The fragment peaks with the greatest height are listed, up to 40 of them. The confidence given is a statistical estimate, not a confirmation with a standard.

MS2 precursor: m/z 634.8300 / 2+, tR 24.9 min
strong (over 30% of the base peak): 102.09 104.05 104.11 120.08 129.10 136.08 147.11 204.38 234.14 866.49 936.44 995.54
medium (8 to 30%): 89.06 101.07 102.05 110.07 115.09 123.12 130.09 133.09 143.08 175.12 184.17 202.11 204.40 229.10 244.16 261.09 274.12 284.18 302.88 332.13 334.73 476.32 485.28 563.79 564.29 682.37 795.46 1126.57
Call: AAMEALVVEVSK with a sodium ion in place of a proton (+21.982 Da) (unlocalised)
Estimated confidence: fairly high, 90%
Organism: Mus musculus
Peak assignments: immonium E (102.05), immonium M (104.05), a2 (115.09), y1-H2O (129.10), y1-NH3 (130.09), b2 (143.08), y1 (147.11), y2 (234.14), b3 (274.12), AME internal (332.13), y10^2 (563.79), y10^2 M+1 (564.29), y6 (682.37), y7 (795.46), y8 (866.49), b9 (936.44), y9 (995.54), y10 (1126.57)

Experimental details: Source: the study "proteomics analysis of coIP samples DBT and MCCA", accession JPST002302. The sample was sourced from Mus musculus. enzyme=trypsin. These are HCD spectra acquired on Q Exactive.